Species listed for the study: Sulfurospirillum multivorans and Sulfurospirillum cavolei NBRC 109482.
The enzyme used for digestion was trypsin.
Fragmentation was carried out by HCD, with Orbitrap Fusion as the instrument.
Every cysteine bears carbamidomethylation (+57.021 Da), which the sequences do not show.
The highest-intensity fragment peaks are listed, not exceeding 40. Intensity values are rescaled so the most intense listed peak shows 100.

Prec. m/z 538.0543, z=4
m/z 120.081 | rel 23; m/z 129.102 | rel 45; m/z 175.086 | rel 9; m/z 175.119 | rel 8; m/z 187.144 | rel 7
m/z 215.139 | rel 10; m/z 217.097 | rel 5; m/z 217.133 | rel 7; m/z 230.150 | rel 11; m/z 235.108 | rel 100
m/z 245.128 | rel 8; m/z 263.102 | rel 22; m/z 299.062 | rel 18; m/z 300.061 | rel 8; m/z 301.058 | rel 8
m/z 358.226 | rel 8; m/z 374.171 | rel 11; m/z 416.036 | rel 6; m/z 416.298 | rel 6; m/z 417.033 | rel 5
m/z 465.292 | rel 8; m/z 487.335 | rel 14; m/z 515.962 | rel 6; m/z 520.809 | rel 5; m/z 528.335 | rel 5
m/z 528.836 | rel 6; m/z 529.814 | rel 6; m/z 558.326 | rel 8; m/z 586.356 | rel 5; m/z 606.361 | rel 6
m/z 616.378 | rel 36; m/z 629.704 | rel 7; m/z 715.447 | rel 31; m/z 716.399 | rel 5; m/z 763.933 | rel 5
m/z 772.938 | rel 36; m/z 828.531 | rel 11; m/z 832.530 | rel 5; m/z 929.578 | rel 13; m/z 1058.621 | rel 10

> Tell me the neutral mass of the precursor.
With 1.00728 as the proton mass, (m/z − 1.00728) × 4 = 2148.188 Da.

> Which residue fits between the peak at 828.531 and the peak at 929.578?
The observed gap, 101.047, agrees with the residue mass of threonine (T), 101.048.

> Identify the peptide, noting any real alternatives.
DFLTKPFEIETLVEAIKR
Match confidence: high, 99%

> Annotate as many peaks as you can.
* 175.119 = y1+
* 416.298 = y3+
* 487.335 = y4+
* 616.378 = y5+
* 715.447 = y6+
* 358.226 = y6++
* 828.531 = y7+
* 929.578 = y8+
* 465.292 = y8++
* 1058.621 = y9+
* 529.814 = y9++
* 586.356 = y10++
* 772.938 = y13++
* 558.326 = y14+++
* 629.704 = y16+++
* 263.102 = b2+
* 520.809 = y9-H2O++
* 763.933 = y13-H2O++
* 235.108 = a2+
* 187.144 = int LT-CO
* 215.139 = int LT
* 217.133 = int PF-CO
* 230.150 = int TK
* 245.128 = int PF
* 374.171 = int PFE
* 120.081 = Imm-F

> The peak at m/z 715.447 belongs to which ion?
m/z 715.447 is identified as y6+, representing the last 6 residues (VEAIKR), charge 1+.

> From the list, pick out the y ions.
y1, y3, y4, y5, y6, y7, y8, y9, y10, y13, y14 and y16.